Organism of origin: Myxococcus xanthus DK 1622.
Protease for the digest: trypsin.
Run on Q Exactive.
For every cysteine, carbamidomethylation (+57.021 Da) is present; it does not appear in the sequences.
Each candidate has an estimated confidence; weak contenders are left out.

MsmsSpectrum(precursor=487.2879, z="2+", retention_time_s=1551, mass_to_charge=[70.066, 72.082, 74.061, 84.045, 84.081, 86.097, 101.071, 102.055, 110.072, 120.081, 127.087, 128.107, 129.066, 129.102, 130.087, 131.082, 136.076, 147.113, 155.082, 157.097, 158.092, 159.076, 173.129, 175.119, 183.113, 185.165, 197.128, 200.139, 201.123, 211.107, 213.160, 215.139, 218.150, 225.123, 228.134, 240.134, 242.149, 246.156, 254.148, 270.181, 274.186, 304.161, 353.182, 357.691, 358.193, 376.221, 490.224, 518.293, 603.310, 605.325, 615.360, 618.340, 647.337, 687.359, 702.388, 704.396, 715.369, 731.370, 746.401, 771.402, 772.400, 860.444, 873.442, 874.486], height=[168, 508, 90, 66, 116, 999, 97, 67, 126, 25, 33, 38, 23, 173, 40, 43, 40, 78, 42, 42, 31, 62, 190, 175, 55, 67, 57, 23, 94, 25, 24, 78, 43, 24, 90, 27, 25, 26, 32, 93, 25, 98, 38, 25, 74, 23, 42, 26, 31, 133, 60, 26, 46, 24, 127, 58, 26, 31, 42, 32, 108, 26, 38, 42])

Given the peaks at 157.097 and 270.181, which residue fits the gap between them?
They sit 113.084 apart, and that matches leucine or isoleucine (L/I) (residue mass 113.084).

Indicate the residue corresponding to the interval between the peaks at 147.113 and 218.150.
The gap comes to 71.037. The residue that fits is alanine (A), residue mass 71.037.

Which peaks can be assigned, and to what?
y1 (147.113), y2 (218.150), y4 (376.221), y6 (518.293), y7 (605.325), y8 (704.396), b2 (157.097), b3 (270.181), y1-NH3 (130.087), y2-H2O (200.139), y2-NH3 (201.123), a2 (129.102), int AG-CO (101.071), int AG (129.066), int SA-CO (131.082), int SA (159.076), int LV-CO (185.165), int LV (213.160), V immonium (72.082), T immonium (74.061), K-NH3 immonium (84.081), L/I immonium (86.097)

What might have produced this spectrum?
VGLVSAAGTAK
Probability correct: 99%

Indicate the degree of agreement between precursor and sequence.
The theoretical value, m/z 487.2875, yields a relative error of +0.9 ppm.

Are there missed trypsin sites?
Count: 0.

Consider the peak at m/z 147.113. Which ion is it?
The peak at m/z 147.113 is the ion y1, which here means the last residue (K), charge 1+.